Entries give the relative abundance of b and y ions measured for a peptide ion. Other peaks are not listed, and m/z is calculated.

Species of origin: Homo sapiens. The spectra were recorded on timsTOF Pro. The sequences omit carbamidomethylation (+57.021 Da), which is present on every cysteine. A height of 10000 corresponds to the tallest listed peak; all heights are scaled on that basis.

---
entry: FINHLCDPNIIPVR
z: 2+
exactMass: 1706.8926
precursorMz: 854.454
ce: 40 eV
msms:
- [261.160, 1351, "b2+"]
- [274.187, 2317, "y2+"]
- [371.240, 6948, "y3+"]
- [375.203, 2085, "b3+"]
- [484.324, 3899, "y4+"]
- [512.262, 6758, "b4+"]
- [625.346, 4285, "b5+"]
- [711.451, 1737, "y6+"]
- [785.376, 1506, "b6+"]
- [808.504, 10000, "y7+"]
- [900.403, 5176, "b7+"]
- [923.531, 2703, "y8+"]
- [997.456, 1042, "b8+"]
- [1083.562, 7876, "y9+"]
- [1111.499, 1042, "b9+"]
- [1196.646, 2278, "y10+"]
- [1224.583, 1197, "b10+"]
- [1333.704, 1699, "y11+"]
- [1337.667, 540, "b11+"]

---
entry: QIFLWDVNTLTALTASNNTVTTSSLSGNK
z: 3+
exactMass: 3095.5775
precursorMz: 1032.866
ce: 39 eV
msms:
- [261.156, 5498, "y2+"]
- [389.218, 7300, "b3+"]
- [405.209, 3601, "y4+"]
- [502.302, 4299, "b4+"]
- [518.293, 4700, "y5+"]
- [605.325, 3899, "y6+"]
- [688.382, 7002, "b5+"]
- [692.357, 5000, "y7+"]
- [705.347, 4600, "y14++"]
- [791.389, 8501, "y16++"]
- [793.405, 3701, "y8+"]
- [803.409, 1300, "b6+"]
- [883.450, 9702, "y18++"]
- [894.453, 6099, "y9+"]
- [902.477, 3799, "b7+"]
- [990.516, 5601, "y20++"]
- [993.521, 1000, "y10+"]
- [1016.520, 2500, "b8+"]
- [1094.569, 10000, "y11+"]
- [1117.568, 2900, "b9+"]
- [1205.109, 6802, "y24++"]
- [1208.612, 1000, "y12+"]
- [1230.652, 2200, "b10+"]
- [1298.148, 7402, "y25++"]
- [1322.655, 3999, "y13+"]
- [1409.687, 1000, "y14+"]
- [1480.724, 5098, "y15+"]
- [1515.821, 2800, "b13+"]

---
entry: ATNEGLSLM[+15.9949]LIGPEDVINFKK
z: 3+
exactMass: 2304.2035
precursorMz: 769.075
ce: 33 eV
msms:
- [275.208, 2285, "y2+"]
- [287.135, 4094, "b3+"]
- [416.178, 2190, "b4+"]
- [422.276, 5142, "y3+"]
- [473.199, 5049, "b5+"]
- [536.319, 7144, "y4+"]
- [545.301, 9331, "y9++"]
- [573.811, 10000, "y10++"]
- [586.283, 8667, "b6+"]
- [630.353, 5811, "y11++"]
- [649.403, 4951, "y5+"]
- [673.315, 952, "b7+"]
- [686.895, 2666, "y12++"]
- [748.472, 3523, "y6+"]
- [760.413, 2952, "y13++"]
- [786.399, 5142, "b8+"]
- [816.955, 6191, "y14++"]
- [860.471, 4189, "y15++"]
- [863.499, 3333, "y7+"]
- [917.013, 5903, "y16++"]
- [933.435, 5811, "b9+"]
- [945.524, 6763, "y17++"]
- [1010.045, 4380, "y18++"]
- [1046.519, 7334, "b10+"]
- [1067.067, 6855, "y19++"]
- [1089.594, 3523, "y9+"]
- [1117.590, 2380, "y20++"]
- [1146.615, 4285, "y10+"]
- [1159.603, 5430, "b11+"]
- [1259.699, 3523, "y11+"]
- [1372.783, 3999, "y12+"]

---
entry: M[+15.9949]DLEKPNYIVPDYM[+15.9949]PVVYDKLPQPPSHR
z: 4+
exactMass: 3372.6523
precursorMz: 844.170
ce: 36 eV
msms:
- [263.070, 5391, "b2+"]
- [376.154, 3901, "b3+"]
- [399.210, 3120, "y3+"]
- [504.229, 10000, "b8++"]
- [505.196, 3618, "b4+"]
- [560.771, 4609, "b9++"]
- [593.315, 5889, "y5+"]
- [610.305, 7871, "b10++"]
- [633.291, 5317, "b5+"]
- [669.352, 5107, "y11++"]
- [716.345, 4326, "b12++"]
- [718.886, 3831, "y12++"]
- [768.420, 3262, "y13++"]
- [797.877, 4680, "b13++"]
- [816.946, 8511, "y14++"]
- [818.427, 8296, "y7+"]
- [844.387, 709, "b7+"]
- [871.394, 4539, "b14++"]
- [890.464, 2766, "y15++"]
- [931.511, 1489, "y8+"]
- [971.996, 2269, "y16++"]
- [1007.450, 4609, "b8+"]
- [1029.509, 922, "y17++"]
- [1059.606, 1844, "y9+"]
- [1078.036, 7236, "y18++"]
- [1120.534, 2837, "b9+"]
- [1127.570, 4114, "y19++"]
- [1174.633, 3901, "y10+"]
- [1219.603, 3901, "b10+"]
- [1431.682, 709, "b12+"]